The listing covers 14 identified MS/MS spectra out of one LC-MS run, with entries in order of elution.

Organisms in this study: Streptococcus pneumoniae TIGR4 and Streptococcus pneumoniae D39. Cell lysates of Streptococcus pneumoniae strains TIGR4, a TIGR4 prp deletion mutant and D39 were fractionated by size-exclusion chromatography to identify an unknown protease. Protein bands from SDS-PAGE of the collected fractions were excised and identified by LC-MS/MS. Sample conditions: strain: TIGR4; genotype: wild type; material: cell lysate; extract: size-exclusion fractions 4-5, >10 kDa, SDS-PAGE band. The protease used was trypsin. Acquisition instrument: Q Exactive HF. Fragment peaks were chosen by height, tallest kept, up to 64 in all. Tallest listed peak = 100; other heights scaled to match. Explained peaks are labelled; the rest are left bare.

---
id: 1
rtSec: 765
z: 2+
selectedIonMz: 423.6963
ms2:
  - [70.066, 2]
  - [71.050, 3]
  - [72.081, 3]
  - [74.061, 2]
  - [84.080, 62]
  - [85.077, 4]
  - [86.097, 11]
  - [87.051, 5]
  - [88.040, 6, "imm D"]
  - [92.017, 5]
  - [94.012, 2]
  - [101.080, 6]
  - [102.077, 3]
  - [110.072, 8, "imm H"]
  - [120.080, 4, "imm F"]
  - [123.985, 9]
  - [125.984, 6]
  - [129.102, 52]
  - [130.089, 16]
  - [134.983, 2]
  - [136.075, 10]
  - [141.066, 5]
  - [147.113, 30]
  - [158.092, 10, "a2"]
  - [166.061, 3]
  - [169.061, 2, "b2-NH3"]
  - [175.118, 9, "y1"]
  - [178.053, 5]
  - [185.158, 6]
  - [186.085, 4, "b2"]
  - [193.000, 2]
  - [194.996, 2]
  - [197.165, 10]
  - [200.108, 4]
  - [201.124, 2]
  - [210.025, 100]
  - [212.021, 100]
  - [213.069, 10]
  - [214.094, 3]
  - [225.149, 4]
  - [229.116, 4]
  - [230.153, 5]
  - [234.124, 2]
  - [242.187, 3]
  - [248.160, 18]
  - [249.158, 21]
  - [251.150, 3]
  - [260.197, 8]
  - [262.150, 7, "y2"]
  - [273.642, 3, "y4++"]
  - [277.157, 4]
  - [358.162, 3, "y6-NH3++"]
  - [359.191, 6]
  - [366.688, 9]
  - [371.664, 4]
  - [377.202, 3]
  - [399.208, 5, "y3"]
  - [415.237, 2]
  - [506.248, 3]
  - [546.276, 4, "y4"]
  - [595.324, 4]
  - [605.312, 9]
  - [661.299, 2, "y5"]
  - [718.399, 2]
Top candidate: NADFHSR
Est. probability: 0.90
Runners-up: none in contention
Calculated monoisotopic mass: 845.3780 Da
Error: +0.0 ppm
Intensity explained: 10%
Cleavages seen: 5 of 6

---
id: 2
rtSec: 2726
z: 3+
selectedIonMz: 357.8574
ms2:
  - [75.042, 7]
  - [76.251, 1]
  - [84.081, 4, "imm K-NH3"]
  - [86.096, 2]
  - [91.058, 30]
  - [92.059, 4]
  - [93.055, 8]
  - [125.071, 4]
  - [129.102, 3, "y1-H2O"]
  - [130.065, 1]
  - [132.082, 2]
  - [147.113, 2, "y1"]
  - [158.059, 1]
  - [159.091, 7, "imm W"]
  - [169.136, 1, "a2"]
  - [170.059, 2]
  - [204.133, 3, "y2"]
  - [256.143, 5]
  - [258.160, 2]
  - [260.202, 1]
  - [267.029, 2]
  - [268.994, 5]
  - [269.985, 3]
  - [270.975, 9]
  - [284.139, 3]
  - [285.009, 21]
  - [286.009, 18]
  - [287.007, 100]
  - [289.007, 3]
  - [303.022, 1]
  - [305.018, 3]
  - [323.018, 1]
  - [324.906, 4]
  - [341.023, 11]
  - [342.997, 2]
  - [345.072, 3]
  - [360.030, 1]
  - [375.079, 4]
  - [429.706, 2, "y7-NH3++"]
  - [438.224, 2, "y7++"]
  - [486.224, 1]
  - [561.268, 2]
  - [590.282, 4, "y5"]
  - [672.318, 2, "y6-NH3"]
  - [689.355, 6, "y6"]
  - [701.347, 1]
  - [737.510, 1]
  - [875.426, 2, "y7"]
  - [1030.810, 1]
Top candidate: VPWVDRDGK
Est. probability: 0.90
Runners-up: none in contention
Calculated monoisotopic mass: 1070.5509 Da
Error: -0.5 ppm
Intensity explained: 12%
Cleavages seen: 5 of 8

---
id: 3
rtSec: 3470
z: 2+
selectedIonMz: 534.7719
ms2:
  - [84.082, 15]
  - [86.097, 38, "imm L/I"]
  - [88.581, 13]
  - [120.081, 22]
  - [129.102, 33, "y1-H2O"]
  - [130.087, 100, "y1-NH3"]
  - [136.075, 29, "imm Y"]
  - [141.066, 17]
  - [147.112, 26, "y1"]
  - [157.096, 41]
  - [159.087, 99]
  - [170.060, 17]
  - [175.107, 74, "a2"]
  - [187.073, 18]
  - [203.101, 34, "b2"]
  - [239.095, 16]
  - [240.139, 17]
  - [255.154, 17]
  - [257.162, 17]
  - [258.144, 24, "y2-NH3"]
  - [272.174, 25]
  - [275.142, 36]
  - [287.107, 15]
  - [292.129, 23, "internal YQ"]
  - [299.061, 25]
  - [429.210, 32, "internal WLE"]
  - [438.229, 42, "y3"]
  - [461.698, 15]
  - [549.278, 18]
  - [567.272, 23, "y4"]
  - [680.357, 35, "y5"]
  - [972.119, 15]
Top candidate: TTWLEYQK
Est. probability: 0.99
Runners-up: none in contention
Calculated monoisotopic mass: 1067.5288 Da
Error: +0.5 ppm
Intensity explained: 53%
Cleavages seen: 5 of 7

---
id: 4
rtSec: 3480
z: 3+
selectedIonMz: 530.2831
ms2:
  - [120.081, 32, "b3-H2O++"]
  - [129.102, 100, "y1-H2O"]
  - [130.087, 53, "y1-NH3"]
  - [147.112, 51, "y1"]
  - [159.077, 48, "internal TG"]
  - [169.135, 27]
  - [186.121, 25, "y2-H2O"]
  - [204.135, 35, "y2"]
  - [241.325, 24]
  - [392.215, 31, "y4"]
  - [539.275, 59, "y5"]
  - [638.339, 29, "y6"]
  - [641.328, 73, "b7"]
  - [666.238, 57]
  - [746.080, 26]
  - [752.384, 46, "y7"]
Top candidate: GAKPADTPVNVFSTGK
Est. probability: 0.90
Runners-up: none in contention
Calculated monoisotopic mass: 1587.8257 Da
Error: +1.1 ppm
Intensity explained: 81%
Cleavages seen: 7 of 15

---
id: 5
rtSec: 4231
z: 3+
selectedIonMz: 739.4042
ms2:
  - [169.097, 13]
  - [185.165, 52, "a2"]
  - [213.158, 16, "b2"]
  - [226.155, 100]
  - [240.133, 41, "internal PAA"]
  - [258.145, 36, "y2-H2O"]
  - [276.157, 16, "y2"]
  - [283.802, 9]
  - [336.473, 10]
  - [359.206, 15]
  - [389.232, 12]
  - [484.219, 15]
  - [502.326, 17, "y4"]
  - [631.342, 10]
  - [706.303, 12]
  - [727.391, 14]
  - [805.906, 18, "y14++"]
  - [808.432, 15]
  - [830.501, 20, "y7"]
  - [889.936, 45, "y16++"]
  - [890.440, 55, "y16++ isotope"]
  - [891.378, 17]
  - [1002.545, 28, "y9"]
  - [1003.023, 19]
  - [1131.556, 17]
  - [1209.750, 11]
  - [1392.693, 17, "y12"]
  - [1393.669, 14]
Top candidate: VLPKPAAFNFEGDKAELIEK
Est. probability: 0.90
Runners-up: none in contention
Calculated monoisotopic mass: 2215.1889 Da
Error: +0.9 ppm
Intensity explained: 54%
Cleavages seen: 8 of 19

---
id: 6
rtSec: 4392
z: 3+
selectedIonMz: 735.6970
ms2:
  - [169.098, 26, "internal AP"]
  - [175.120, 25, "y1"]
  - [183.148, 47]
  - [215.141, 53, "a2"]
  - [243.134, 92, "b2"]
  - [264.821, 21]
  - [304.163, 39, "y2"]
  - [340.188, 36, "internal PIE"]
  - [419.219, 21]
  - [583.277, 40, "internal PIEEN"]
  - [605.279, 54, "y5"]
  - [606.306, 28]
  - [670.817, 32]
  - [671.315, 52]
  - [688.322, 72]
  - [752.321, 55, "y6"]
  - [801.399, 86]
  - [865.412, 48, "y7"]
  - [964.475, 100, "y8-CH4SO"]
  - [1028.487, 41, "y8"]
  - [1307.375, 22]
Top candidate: IEAPAPIEENIYIM[Oxidation]TAEER
Est. probability: 0.90
Runners-up: none in contention
Calculated monoisotopic mass: 2204.0671 Da
Error: +0.9 ppm
Intensity explained: 62%
Cleavages seen: 7 of 18

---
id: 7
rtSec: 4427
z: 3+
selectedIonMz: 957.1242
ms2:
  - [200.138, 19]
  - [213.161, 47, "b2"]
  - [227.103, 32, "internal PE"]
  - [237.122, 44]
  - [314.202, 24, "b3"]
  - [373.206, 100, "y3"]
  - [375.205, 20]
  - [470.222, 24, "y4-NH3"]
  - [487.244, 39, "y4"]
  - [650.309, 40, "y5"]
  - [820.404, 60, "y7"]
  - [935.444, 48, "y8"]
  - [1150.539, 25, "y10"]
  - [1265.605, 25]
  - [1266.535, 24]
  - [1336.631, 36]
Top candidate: LVTYGDEWKDVNLADSQDGLYNPEK
Est. probability: 0.90
Runners-up: none in contention
Calculated monoisotopic mass: 2868.3454 Da
Error: +1.9 ppm
Intensity explained: 72%
Cleavages seen: 8 of 24

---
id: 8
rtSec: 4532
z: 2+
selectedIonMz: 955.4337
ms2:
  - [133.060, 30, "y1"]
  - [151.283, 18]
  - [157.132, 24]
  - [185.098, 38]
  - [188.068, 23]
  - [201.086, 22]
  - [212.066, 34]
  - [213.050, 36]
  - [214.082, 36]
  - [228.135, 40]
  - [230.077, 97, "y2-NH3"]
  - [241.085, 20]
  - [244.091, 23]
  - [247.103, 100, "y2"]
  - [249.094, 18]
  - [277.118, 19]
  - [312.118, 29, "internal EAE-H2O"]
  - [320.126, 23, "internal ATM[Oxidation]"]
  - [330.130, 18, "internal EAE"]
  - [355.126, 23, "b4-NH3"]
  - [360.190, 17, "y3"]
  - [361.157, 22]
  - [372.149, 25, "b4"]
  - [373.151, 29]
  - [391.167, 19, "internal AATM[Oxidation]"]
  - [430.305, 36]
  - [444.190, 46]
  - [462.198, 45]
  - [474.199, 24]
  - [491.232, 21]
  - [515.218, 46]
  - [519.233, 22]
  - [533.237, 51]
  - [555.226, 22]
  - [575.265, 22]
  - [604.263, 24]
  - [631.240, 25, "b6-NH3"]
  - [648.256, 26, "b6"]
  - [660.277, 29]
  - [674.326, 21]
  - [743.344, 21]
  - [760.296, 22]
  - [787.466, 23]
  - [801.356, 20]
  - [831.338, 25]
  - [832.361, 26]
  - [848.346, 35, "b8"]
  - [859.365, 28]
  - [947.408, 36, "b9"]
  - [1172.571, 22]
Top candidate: AANDFEAEVAATM[Oxidation]AAALNN
Est. probability: 0.90
Runners-up: none in contention
Calculated monoisotopic mass: 1908.8524 Da
Error: +0.3 ppm
Intensity explained: 33%
Cleavages seen: 7 of 18

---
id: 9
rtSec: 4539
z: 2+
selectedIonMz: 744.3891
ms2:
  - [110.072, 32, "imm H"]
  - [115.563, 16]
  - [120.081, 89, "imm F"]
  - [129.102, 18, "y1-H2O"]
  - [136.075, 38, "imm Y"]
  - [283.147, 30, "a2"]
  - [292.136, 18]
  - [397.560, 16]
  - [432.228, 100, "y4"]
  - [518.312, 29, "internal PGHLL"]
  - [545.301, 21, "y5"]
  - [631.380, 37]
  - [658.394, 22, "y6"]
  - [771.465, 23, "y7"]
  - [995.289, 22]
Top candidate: FYDPGHLLLPGMK
Est. probability: 0.90
Runners-up: none in contention
Calculated monoisotopic mass: 1486.7643 Da
Error: -0.4 ppm
Intensity explained: 78%
Cleavages seen: 4 of 12

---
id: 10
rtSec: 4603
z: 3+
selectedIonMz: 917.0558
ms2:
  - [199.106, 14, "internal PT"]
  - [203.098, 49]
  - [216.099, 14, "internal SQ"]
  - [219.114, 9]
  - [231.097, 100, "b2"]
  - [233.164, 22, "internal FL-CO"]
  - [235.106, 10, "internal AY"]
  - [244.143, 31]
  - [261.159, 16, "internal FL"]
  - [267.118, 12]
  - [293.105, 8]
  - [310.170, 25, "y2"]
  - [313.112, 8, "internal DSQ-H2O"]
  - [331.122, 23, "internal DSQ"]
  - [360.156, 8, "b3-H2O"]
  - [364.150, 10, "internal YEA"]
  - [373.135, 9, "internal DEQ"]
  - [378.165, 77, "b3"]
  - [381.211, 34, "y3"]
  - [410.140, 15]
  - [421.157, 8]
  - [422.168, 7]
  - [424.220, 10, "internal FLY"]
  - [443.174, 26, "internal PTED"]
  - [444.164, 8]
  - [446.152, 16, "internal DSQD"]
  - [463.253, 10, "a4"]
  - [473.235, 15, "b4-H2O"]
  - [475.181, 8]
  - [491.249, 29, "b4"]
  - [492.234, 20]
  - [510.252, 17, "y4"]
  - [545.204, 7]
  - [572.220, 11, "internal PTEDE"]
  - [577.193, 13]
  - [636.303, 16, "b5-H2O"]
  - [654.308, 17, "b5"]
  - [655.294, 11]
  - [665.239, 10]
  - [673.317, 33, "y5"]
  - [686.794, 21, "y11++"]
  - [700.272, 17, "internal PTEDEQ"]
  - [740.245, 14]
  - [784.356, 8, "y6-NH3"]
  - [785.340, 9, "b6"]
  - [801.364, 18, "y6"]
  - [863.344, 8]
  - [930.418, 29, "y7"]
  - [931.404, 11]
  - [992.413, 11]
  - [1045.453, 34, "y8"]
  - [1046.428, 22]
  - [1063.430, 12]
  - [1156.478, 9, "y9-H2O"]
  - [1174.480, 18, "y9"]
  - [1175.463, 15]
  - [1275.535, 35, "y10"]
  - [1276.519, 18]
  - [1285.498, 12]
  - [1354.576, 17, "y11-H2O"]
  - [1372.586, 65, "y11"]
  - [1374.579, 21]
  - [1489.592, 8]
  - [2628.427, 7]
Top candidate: TEFLYMDSQDFPTEDEQYEAYK
Est. probability: 0.99
Runners-up: none in contention
Calculated monoisotopic mass: 2748.1425 Da
Error: +1.1 ppm
Intensity explained: 69%
Cleavages seen: 15 of 21

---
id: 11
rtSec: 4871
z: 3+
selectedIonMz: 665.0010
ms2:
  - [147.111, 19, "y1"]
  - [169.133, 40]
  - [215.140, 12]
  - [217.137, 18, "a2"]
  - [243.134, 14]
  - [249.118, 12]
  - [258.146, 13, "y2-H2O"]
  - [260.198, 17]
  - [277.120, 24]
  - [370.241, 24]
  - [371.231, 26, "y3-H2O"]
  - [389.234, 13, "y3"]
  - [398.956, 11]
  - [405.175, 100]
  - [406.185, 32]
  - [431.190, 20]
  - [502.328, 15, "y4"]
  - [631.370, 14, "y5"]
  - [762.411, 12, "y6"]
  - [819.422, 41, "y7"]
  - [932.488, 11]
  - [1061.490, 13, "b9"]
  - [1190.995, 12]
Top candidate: LMTKEEAEELGMELLEK
Est. probability: 0.90
Runners-up: none in contention
Calculated monoisotopic mass: 1991.9795 Da
Error: +0.8 ppm
Intensity explained: 36%
Cleavages seen: 7 of 16

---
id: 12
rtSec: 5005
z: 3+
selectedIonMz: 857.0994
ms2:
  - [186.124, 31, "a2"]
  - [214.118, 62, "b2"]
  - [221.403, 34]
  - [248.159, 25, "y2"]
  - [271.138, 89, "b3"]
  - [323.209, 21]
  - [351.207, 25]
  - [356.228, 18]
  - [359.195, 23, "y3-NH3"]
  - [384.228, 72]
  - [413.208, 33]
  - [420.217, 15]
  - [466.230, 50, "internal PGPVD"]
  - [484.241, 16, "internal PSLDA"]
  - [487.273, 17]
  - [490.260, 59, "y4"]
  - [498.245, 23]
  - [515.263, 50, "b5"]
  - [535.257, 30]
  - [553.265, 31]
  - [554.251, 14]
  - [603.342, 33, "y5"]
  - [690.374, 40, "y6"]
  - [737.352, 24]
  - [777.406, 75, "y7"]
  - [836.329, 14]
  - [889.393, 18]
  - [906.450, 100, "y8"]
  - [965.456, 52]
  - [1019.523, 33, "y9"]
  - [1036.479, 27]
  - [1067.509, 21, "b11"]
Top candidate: NVGLMPGPVDSPSLDAIESSINQTK
Est. probability: 0.99
Runners-up: none in contention
Calculated monoisotopic mass: 2568.2741 Da
Error: +0.9 ppm
Intensity explained: 60%
Cleavages seen: 11 of 24

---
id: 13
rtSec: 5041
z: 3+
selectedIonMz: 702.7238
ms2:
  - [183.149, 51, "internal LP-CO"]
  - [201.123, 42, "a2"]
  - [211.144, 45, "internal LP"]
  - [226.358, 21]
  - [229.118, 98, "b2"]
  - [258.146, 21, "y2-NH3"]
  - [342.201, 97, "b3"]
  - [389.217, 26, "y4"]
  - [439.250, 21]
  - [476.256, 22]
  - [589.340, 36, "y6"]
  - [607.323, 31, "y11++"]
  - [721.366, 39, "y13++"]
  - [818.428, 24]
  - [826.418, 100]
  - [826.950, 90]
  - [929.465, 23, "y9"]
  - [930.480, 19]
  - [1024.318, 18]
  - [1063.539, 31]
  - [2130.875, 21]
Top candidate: LDLLPLLDQRPQDLSGGQK
Est. probability: 0.90
Runners-up: none in contention
Calculated monoisotopic mass: 2105.1481 Da
Error: +0.7 ppm
Intensity explained: 58%
Cleavages seen: 7 of 18

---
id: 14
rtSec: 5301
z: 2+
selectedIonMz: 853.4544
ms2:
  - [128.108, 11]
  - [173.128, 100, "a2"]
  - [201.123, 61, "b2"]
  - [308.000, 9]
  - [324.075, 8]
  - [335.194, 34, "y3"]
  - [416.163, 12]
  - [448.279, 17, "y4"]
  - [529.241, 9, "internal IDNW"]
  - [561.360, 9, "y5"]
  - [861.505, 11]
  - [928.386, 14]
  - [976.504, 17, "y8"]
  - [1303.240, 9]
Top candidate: TVISDTIDNWLISTK
Est. probability: 0.90
Runners-up: none in contention
Calculated monoisotopic mass: 1704.8934 Da
Error: +0.5 ppm
Intensity explained: 77%
Cleavages seen: 5 of 14